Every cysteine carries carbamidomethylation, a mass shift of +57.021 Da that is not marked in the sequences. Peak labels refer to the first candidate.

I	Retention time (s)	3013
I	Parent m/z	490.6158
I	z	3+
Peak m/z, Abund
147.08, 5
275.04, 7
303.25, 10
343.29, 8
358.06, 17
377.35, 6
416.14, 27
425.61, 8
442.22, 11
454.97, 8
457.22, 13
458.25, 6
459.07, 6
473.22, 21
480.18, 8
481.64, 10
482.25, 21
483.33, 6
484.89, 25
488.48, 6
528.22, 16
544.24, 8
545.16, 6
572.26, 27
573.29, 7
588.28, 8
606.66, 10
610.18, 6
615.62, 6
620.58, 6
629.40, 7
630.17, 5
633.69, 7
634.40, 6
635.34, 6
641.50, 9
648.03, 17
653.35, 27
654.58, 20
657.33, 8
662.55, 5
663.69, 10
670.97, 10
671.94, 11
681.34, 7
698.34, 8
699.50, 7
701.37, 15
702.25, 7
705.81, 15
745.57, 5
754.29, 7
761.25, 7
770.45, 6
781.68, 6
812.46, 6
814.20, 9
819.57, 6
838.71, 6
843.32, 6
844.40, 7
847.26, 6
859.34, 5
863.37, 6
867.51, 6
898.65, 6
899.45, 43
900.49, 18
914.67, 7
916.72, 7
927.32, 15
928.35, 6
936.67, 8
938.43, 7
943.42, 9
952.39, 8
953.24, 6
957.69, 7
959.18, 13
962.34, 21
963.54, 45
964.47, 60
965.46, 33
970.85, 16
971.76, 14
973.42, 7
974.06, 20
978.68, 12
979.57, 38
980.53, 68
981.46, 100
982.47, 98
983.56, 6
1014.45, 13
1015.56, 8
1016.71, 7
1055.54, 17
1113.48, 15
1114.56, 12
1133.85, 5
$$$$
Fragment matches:
  275.04 y3
  358.06 z4
  416.14 c3
  457.22 z5
  473.22 y5
  528.22 z10++
  544.24 c4
  572.26 z6
  588.28 y6
  657.33 c5
  670.97 y12++ or c12++
  701.37 z7
  814.20 z8
  899.45 c7
  927.32 z9
  943.42 y9
  1014.45 c8
  1055.54 z10
  1113.48 c9
Assignment: ERLQLLEDVVGAK
Assignment confidence: very strong, 99%
Formula: C64H112N18O21
Theoretical neutral mass: 1468.8249 Da
Precursor error: +0.4 ppm
Explained intensity: 21%
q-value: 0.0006
Source protein: Structural maintenance of chromosomes protein 3 (SMC3, P47037)
Species: Saccharomyces cerevisiae
Measured neutral mass: 1468.826 Da
Order not fixed by the main ion series: E1-L3, G11-K13

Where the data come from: The sample material stems from Saccharomyces cerevisiae. Enzymatic digestion was performed using trypsin. MS/MS on Orbitrap Fusion, fragmentation by EThcD. The fragment scans are low resolution (about ±0.5 m/z).